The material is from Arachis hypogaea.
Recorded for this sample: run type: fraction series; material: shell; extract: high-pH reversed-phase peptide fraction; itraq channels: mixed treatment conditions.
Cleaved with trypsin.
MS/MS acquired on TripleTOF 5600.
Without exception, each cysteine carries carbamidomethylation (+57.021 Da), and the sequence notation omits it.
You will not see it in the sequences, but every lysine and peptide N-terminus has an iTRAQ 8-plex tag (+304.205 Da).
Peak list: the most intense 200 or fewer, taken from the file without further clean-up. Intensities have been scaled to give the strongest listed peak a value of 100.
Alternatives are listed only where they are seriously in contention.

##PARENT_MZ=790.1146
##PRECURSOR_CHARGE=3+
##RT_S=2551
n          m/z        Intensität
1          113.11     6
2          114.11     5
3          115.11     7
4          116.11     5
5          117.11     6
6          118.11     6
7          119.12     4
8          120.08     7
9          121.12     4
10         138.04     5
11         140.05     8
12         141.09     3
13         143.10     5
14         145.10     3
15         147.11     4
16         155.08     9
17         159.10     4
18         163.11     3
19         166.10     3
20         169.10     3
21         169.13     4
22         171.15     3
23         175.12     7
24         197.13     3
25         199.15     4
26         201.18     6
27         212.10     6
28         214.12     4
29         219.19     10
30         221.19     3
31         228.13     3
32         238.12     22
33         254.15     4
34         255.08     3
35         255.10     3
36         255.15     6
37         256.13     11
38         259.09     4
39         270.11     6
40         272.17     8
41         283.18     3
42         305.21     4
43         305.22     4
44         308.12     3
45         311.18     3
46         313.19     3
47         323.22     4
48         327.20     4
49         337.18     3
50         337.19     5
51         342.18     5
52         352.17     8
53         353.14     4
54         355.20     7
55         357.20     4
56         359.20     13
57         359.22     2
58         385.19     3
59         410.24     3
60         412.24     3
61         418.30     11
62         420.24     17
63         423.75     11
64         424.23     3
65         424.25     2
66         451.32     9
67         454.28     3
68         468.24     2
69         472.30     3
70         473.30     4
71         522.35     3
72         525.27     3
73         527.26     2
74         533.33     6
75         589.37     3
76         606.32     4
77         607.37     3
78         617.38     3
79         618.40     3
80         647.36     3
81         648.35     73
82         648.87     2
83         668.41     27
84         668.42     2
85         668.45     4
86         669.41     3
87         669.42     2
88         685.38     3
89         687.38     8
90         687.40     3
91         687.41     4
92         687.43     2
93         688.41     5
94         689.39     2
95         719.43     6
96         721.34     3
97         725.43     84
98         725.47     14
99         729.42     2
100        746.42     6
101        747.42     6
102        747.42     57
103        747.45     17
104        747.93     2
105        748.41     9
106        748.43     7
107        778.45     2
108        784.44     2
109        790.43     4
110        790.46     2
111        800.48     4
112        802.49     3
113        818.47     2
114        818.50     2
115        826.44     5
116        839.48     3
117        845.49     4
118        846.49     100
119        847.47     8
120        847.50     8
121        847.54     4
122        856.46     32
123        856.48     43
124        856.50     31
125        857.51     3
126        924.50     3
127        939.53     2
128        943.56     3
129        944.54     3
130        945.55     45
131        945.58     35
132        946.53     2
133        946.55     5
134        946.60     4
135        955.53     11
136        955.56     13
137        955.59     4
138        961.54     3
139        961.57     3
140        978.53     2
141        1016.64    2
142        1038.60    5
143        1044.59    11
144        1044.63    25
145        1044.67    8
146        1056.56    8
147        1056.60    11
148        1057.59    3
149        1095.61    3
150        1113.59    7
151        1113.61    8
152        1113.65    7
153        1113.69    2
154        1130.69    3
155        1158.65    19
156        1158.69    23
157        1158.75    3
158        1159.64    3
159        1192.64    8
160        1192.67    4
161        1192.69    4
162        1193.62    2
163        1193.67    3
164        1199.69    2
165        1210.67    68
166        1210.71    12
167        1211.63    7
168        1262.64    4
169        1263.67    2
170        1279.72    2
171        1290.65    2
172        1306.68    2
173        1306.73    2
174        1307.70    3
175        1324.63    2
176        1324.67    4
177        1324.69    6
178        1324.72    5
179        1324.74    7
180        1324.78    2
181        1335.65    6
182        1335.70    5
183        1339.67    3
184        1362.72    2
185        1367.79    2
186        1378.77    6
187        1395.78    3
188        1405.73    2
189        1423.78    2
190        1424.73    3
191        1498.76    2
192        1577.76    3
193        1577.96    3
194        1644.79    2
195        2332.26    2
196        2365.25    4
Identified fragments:
- y1, 175.12
- y2, 272.17
- y3, 359.20
- y6, 668.41
- y7, 725.43
- y8, 856.48
- y9, 955.53
- y10, 1056.60
- y11, 1113.61
- y12, 1210.67
- y13, 1324.69
- y14, 1423.78
- b1, 420.24
- b2, 533.33
- b3, 648.35
- b4, 747.42
- b5, 846.49
- b6, 945.55
- b7, 1044.63
- b8, 1158.65
- y2-NH3, 255.15
- y3-NH3, 342.18
- y4-H2O, 454.28
- y4-NH3²⁺, 228.13
- y11-H2O, 1095.61
- y12-H2O, 1192.64
- y12-NH3, 1193.62
- y13-H2O, 1306.68
- y13-NH3, 1307.70
- b4-H2O, 729.42
- b11-H2O, 1395.78
- a4, 719.43
- a5, 818.50
- a7, 1016.64
- parent-NH3³⁺, 784.44
- PG internal, 155.08
- VV internal, 199.15
- NP internal, 212.10
- PGT-H2O internal, 238.12
- GPV internal, 254.15
- PGT internal, 256.13
- VVN internal, 313.19
- VMGP internal, 385.19
- VVNP internal, 410.24
- tag reporter, 113.11
- tag reporter, 114.11
- tag reporter, 115.11
- tag reporter, 116.11
- tag reporter, 117.11
- tag reporter, 118.11
- tag reporter, 119.12
- tag reporter, 121.12
- b5 isotope, 847.50
- b6 isotope, 946.55
Putative IDs:
- DLDVVVVNPGTVMGPVISPR (99%)
Chemical formula: C98[13C]7H178N27[15N]O31S
Precursor error: +3.4 ppm
Backbone bonds with an ion: 17 of 19
Species: Arachis hypogaea
Neutral mass: 2367.322 Da
Order not shown by the fragments: P15-I17